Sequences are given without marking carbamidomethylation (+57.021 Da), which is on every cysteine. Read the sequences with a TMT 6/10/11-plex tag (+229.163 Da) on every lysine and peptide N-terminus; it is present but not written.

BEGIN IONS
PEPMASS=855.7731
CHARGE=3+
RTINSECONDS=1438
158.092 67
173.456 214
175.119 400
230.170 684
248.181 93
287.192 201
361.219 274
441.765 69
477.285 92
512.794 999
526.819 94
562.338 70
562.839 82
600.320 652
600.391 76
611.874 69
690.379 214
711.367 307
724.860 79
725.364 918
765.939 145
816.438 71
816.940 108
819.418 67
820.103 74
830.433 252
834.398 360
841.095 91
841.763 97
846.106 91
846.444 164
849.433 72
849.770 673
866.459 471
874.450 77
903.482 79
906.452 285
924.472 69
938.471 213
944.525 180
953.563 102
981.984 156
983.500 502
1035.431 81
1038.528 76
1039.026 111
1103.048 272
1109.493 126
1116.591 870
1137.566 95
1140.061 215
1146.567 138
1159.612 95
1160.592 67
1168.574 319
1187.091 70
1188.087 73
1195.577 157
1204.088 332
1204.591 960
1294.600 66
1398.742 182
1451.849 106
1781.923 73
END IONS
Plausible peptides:
* GPTDCGW(diox)GKPISESLESVR (0.90)
Elemental formula: C104[13C]8H179N27[15N]2O37S | Error: +1.1 ppm | Matched intensity: 56% | Protein: Sperm acrosome membrane-associated protein 1 (SPACA1, Q9HBV2) | Protein positions: 117-135 | Protein's organism: Homo sapiens | Residues the ladder does not order: P2-D4, G6-W7, G8-K9, P10-I11
Peaks accounted for: {"158.092": "y1-NH3", "175.119": "y1", "230.170": "cleaved tag", "287.192": "b1", "361.219": "y3", "600.320": "b4", "690.379": "y6", "725.364": "b9²⁺", "765.939": "y12²⁺", "819.418": "y7", "830.433": "b11²⁺", "849.770": "precursor-H2O³⁺", "866.459": "y13-NH3²⁺", "903.482": "y14²⁺", "906.452": "y8", "938.471": "b13²⁺", "981.984": "b14²⁺", "983.500": "y15²⁺", "1038.528": "b15²⁺", "1039.026": "b15²⁺ isotope", "1103.048": "b16²⁺", "1116.591": "y10", "1137.566": "b17-H2O²⁺", "1140.061": "y18²⁺", "1146.567": "b17²⁺", "1187.091": "b18-H2O²⁺"}

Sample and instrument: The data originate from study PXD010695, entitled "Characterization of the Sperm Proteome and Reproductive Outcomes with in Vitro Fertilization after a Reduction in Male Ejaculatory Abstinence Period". The biological source of the sample is Homo sapiens. Digest: trypsin. Precursors were fragmented using HCD; instrument: Orbitrap Fusion.